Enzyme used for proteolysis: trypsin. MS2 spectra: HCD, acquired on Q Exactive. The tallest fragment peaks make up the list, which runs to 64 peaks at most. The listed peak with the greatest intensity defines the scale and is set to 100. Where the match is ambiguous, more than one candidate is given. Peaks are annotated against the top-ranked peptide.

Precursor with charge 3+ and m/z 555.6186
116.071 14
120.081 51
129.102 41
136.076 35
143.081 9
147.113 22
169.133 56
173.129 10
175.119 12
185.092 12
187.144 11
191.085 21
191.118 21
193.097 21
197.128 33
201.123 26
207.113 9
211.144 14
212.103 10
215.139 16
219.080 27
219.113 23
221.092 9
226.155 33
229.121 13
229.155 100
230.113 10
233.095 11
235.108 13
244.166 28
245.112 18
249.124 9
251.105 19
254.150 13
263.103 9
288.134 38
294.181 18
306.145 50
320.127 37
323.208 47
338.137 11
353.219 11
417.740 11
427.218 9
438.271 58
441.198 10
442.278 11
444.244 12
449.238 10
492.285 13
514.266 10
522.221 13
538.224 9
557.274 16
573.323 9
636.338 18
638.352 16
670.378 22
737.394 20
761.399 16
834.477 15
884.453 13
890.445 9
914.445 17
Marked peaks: 116.071 (y1), 226.155 (y2-H2O), 244.166 (y2), 323.208 (y3-H2O), 338.137 (b3-H2O), 417.740 (y8++), 438.271 (y4), 638.352 (y6), 834.477 (y8)
Peptide call: EPETTTTAPVAEPPKP
P(correct): 0.90
Modified residues: none
Molecular formula: C73H117N17O27
Precursor mass error: +2.1 ppm
Share of listed intensity explained: 17%
Neutral mass: 1663.834 Da
Residues the ladder does not order: E1-A8, P9-V10, A11-E12